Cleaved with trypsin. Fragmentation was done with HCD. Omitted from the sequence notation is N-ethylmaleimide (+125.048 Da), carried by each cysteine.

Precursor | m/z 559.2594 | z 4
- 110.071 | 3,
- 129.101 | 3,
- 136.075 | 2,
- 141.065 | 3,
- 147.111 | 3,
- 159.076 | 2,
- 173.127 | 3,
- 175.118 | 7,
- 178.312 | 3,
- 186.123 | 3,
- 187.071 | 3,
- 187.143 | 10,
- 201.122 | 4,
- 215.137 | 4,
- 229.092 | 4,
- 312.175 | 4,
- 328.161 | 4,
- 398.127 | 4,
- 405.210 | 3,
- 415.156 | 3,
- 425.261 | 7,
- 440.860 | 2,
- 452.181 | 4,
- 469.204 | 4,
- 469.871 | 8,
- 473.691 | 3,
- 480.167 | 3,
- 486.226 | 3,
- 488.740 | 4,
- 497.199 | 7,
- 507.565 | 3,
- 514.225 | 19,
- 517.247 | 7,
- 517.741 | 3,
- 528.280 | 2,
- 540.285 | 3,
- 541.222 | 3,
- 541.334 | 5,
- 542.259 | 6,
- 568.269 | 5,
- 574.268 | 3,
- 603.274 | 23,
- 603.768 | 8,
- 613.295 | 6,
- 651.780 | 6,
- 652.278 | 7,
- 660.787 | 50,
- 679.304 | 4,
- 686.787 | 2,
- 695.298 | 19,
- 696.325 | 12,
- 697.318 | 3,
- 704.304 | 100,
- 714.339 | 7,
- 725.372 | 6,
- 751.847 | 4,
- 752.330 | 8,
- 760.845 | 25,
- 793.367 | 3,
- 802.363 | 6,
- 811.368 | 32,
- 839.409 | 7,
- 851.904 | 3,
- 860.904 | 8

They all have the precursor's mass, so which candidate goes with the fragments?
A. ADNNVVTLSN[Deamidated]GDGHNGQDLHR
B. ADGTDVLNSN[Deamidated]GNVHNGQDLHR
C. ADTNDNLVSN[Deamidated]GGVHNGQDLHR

A fits best. Matched b and y ions: 23 for A, 8 for B and 9 for C.

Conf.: strong, 95%
Interpreted peaks:
110.071,imm H
159.076,a2
173.127,VT-CO internal
175.118,y1
187.071,b2
187.143,TL-CO internal
201.122,VT internal
215.137,TL internal
229.092,NN internal
312.175,y2
328.161,NNV internal
398.127,b4-NH3
415.156,b4
425.261,y3
440.860,y12^3
469.871,y13^3
486.226,a5
488.740,y8^2
497.199,b5-NH3
507.565,y14^3
514.225,b5
517.247,y9^2
540.285,y4
574.268,y16^3
603.274,y11^2
613.295,b6
651.780,y12-H2O^2
652.278,y12-NH3^2
660.787,y12^2
695.298,y13-H2O^2
696.325,b7-H2O
697.318,b7-NH3
704.304,y13^2
714.339,b7
725.372,y6
751.847,y14-H2O^2
752.330,y14-NH3^2
760.845,y14^2
802.363,y15-H2O^2
811.368,y15^2
839.409,y7
851.904,y16-H2O^2
860.904,y16^2